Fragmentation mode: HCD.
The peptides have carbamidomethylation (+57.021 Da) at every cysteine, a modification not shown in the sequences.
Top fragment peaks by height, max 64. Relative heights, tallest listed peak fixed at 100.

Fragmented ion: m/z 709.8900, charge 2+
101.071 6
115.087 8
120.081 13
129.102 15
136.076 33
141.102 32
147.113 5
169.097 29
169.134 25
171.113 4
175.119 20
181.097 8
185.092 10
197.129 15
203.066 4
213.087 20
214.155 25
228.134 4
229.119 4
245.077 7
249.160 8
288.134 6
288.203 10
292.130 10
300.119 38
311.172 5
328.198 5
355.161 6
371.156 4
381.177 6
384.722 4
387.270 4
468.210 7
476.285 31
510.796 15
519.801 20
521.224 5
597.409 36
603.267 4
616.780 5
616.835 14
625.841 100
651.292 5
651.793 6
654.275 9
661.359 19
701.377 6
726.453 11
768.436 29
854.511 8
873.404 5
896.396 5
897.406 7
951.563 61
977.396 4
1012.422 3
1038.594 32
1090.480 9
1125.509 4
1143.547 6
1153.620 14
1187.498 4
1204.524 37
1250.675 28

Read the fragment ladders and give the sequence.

With m/z 709.8900 and charge 2+, the precursor has a neutral mass of 1417.765 Da.

y ladder (C-terminus first), start = water + proton (19.018):
y1 175.119: +156.101 = R
y2 288.203: +113.084 = L/I
y3 387.270: +99.067 = V
y5 597.409: +210.139 = a mass that would fit L/I + P
y6 726.453: +129.044 = E
y7 854.511: +128.058 = Q
y8 951.563: +97.052 = P
y9 1038.594: +87.031 = S
y10 1153.620: +115.026 = D
y11 1250.675: +97.055 = P
What is left from the last y ion to MH+: 168.10 = a mass that would fit A + P

We read the b series from the N-terminus, starting from a proton (1.007):
b2 169.097: +168.090 = a mass that would fit A + P
b4 381.177: +212.080 = a mass that would fit D + P
b5 468.210: +87.033 = S

Combined: {168.090}PDSPQE{210.139}VLR. These steps give only the mass of each gap. Read L as L or I.

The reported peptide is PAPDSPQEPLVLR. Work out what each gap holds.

PA weighs 168.090, for the gap of 168.090.
PL weighs 210.137, for the gap of 210.139.
The whole peptide comes to 1417.757 Da, against 1417.765 measured.

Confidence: 90%
Fragment matches:
  101.071 Q immonium
  141.102 a2
  169.097 b2
  175.119 y1
  185.092 internal-SP
  203.066 internal-DS
  213.087 internal-PD
  288.203 y2
  300.119 internal-PDS
  355.161 internal-PQE
  371.156 internal-APDS
  381.177 b4
  387.270 y3
  468.210 b5
  476.285 y8(2+)
  510.796 y9-H2O(2+)
  519.801 y9(2+)
  597.409 y5
  616.835 y11-H2O(2+)
  625.841 y11(2+)
  654.275 internal-PDSPQE
  661.359 y12(2+)
  701.377 precursor-NH3(2+)
  726.453 y6
  854.511 y7
  951.563 y8
  1038.594 y9
  1153.620 y10
  1250.675 y11